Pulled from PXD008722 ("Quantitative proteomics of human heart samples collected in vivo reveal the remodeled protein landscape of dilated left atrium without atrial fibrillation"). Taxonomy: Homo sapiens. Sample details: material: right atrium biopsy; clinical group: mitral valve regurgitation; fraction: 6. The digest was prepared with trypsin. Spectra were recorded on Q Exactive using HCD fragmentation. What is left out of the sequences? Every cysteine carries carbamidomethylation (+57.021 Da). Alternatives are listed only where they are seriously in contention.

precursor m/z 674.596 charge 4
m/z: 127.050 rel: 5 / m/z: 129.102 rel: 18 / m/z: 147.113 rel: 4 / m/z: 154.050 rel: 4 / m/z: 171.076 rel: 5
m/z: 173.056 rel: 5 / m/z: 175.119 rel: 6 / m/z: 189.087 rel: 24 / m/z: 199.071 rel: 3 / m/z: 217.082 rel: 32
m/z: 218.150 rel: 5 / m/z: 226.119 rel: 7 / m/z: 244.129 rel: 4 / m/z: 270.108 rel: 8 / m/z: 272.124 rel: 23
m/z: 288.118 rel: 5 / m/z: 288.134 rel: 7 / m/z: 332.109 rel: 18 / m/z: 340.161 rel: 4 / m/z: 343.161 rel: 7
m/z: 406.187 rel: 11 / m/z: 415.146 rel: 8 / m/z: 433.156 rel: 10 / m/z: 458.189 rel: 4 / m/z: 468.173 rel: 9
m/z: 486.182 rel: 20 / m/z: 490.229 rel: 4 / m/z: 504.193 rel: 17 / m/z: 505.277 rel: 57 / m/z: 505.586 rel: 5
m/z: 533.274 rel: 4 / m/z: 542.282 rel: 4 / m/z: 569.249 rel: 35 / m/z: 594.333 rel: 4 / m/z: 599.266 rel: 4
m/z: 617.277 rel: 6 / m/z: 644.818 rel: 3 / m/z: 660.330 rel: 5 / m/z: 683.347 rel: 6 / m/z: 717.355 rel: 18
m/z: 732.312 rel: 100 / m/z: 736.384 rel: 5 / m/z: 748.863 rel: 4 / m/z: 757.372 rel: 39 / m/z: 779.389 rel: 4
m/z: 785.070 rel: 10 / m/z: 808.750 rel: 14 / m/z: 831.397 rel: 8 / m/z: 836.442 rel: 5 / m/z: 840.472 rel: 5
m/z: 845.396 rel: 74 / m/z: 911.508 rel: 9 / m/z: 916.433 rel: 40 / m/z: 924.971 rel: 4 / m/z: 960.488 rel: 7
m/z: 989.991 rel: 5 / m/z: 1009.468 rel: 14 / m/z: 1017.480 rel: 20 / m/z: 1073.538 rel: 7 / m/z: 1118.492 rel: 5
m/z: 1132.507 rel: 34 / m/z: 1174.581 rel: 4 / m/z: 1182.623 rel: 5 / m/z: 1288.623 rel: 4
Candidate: GDVAFVKHQTVPQNTGGKNPDPW[Trp->Kynurenin]AK [0.90]
Mods: oxidation to kynurenine on W23; Bond coverage: 14 of 24; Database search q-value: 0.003; From protein: Serotransferrin (TF, P02787)
Fragment annotation: 147.11 -> y1, 218.15 -> y2, 505.28 -> y4, 717.36 -> y6, 831.40 -> y7, 1073.54 -> y10, 1174.58 -> y11, 1288.62 -> y12, 644.82 -> y12++, 757.37 -> y14++, 785.07 -> y21+++, 808.75 -> y22+++, 173.06 -> b2, 272.12 -> b3, 343.16 -> b4, 490.23 -> b5, 542.28 -> b10++, 1182.62 -> b11, 129.10 -> y1-H2O, 748.86 -> y14-NH3++, 836.44 -> b8-H2O, 533.27 -> b10-H2O++, 244.13 -> a3, 340.16 -> internal-PQN